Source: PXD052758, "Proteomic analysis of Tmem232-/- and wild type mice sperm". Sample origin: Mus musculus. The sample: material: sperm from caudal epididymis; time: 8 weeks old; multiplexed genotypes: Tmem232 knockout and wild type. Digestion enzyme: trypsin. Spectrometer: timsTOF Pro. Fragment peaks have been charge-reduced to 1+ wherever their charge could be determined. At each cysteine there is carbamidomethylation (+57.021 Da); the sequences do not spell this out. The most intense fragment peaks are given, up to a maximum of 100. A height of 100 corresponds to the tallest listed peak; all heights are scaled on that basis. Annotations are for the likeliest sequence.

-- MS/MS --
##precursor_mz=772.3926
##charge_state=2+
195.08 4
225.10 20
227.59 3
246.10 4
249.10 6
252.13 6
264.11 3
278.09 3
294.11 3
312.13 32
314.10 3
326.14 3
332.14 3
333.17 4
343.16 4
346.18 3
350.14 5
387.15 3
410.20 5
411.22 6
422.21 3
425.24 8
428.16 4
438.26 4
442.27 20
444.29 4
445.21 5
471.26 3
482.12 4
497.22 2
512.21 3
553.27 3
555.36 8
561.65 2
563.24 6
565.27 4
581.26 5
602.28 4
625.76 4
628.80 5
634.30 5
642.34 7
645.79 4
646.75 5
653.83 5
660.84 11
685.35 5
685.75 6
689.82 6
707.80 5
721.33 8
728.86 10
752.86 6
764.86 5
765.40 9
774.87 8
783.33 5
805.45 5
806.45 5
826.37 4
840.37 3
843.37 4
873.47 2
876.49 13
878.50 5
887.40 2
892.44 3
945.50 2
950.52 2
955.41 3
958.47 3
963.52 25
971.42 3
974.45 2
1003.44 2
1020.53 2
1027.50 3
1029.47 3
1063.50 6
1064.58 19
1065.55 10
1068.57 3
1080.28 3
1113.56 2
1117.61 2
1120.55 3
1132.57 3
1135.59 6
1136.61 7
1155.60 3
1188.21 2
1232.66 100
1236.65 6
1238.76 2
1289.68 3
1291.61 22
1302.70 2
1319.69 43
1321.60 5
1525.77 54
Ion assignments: 442.27 = y4, 555.36 = y5, 805.45 = y7, 876.49 = y8, 963.52 = y9, 1064.58 = y10, 1135.59 = y11, 1232.66 = y12, 1319.69 = y13, 225.10 = b2, 312.13 = b3, 581.26 = b6, 826.37 = b9, 628.80 = b13(2+), 685.35 = b14(2+), 425.24 = y4-NH3, 945.50 = y9-H2O, 1117.61 = y11-H2O, 721.33 = b8-H2O, 971.42 = b10-H2O, 553.27 = a6
Candidate peptides: {"SHSPATSASYIGPIR": 0.99}
Mods: none
Formula: C67H106N20O22
Calculated monoisotopic mass: 1542.7791 Da
Precursor mass error: -5.4 ppm
Explained intensity: 45%
Bonds covered: 12 of 14
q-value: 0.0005
Protein: Alpha-N-acetylgalactosaminide alpha-2,6-sialyltransferase 2 (St6galnac2, C0J8I2)
Species: Mus musculus